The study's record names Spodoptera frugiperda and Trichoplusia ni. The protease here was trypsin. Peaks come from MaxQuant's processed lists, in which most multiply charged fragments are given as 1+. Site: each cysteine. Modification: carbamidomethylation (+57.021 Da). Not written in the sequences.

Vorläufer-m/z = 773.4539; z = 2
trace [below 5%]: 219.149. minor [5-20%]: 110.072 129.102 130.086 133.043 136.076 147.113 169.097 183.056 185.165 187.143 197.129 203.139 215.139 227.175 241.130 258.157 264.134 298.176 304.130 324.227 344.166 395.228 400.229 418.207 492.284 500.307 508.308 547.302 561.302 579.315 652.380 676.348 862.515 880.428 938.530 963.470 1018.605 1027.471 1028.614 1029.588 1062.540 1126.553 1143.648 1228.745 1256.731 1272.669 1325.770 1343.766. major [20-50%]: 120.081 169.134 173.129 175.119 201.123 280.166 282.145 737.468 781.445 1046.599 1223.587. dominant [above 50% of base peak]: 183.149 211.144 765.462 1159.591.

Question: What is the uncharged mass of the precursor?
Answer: 1544.893 Da, the result of (m/z minus 1.00728) times 2.

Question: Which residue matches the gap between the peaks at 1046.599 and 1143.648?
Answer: Between the peaks lies a gap of 97.049, matching proline (P), for which the residue mass is 97.053.

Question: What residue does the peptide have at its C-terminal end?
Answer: Alanine, i.e. A.

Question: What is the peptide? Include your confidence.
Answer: TRPPSLLPPSPLSLA
Confidence in the match: high

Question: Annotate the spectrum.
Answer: y2 = 203.139 | b2-NH3 = 241.130 | b2 = 258.157 | int(PPS-H2O) = 264.134 | int(PSL-H2O) = 280.166 | int(PPS) = 282.145 | int(PSL) = 298.176 | int(LLP) = 324.227 | int(PPSL) = 395.228 | int(PPSPL) = 492.284 | y5 = 500.307 | int(PPSPLS) = 579.315 | b6 = 652.380 | a7 = 737.468 | b7 = 765.462 | y8 = 781.445 | b8 = 862.515 | a10 = 1018.605 | b10 = 1046.599 | b11 = 1143.648 | a12 = 1228.745 | b12 = 1256.731 | b13 = 1343.766

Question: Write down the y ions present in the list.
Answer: y2, y5 and y8.

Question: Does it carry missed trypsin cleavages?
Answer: The peptide contains none.

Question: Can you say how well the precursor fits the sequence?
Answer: Theoretical m/z = 773.4536, thus error = +0.4 ppm.